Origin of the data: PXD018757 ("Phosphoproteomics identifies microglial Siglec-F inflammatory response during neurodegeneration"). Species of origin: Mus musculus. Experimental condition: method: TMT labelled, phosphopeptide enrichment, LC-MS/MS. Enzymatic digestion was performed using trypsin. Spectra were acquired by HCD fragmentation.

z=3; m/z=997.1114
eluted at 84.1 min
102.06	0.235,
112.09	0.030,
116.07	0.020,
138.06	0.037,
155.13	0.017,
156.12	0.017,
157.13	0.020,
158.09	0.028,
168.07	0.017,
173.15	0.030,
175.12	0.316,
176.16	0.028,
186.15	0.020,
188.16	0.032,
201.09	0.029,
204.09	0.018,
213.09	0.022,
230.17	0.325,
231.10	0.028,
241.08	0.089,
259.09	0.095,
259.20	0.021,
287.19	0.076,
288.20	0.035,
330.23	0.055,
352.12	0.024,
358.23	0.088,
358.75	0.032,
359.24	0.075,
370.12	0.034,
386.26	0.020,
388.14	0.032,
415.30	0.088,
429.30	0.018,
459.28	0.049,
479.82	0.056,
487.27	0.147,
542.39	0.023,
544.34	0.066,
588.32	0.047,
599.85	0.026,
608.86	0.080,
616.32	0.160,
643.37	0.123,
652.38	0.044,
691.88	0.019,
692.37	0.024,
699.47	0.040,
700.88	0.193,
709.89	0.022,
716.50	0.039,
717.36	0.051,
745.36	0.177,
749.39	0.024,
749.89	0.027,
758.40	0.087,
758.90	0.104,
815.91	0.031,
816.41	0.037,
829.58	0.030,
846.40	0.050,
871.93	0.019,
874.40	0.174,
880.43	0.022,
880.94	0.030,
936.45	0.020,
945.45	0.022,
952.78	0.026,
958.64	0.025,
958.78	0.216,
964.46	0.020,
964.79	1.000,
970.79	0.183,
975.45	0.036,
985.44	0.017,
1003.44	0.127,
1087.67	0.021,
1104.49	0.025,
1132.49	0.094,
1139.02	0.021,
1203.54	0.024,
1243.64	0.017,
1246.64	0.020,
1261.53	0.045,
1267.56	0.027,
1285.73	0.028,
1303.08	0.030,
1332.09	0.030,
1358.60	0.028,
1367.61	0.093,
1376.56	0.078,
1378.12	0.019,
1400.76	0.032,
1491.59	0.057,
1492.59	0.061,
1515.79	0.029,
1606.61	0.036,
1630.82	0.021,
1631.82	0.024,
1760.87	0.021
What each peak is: 102.06 = immonium E, 112.09 = immonium R-17, 158.09 = y1-17, 175.12 = y1, 201.09 = int(AE), 230.17 = intact tag, 231.10 = int(EE-28), 241.08 = int(EE-18), 259.09 = int(EE), 259.20 = a1, 287.19 = b1, 288.20 = y2, 330.23 = a2, 358.23 = b2, 358.75 = y4^2, 359.24 = y3, 370.12 = int(EEE-18), 388.14 = int(EEE), 415.30 = y5^2, 429.30 = int(K[TMT6plex]A), 459.28 = a3, 479.82 = y6^2, 487.27 = b3, 542.39 = int(IK[TMT6plex]A), 544.34 = y7^2, 588.32 = a4, 599.85 = y8-18^2, 608.86 = y8^2, 616.32 = b4, 643.37 = y9-98^2, 699.47 = y4-17, 700.88 = y10-98^2, 716.50 = y4, 717.36 = a5, 745.36 = b5, 758.40 = y11-98^2, 758.90 = y11-98^2+i, 815.91 = y12-98^2, 816.41 = y12-98^2+i, 829.58 = y5, 846.40 = a6, 874.40 = b6, 880.43 = y13-98^2, 880.94 = y13-98^2+i, 975.45 = a7, 985.44 = b7-18, 1003.44 = b7, 1087.67 = y7, 1104.49 = a8, 1132.49 = b8, 1261.53 = b9, 1267.56 = y19-98^2, 1285.73 = y9-98, 1303.08 = y20-98^2, 1376.56 = b10, 1400.76 = y10-98, 1491.59 = b11, 1492.59 = b11+i, 1515.79 = y11-98, 1606.61 = b12, 1630.82 = y12-98, 1631.82 = y12-98+i
Ranked matches:
1. [TMT6plex]-GAEEEEEEEDDDS[Phospho]EEEIK[TMT6plex]AIR - 0.99
Theoretical neutral mass: 2988.3014 Da; Matched intensity: 66%; Backbone bonds with an ion: 20 of 20; Protein: Dematin (Dmtn, Q9WV69); Taxon: Mus musculus; Observed mass: 2988.312 Da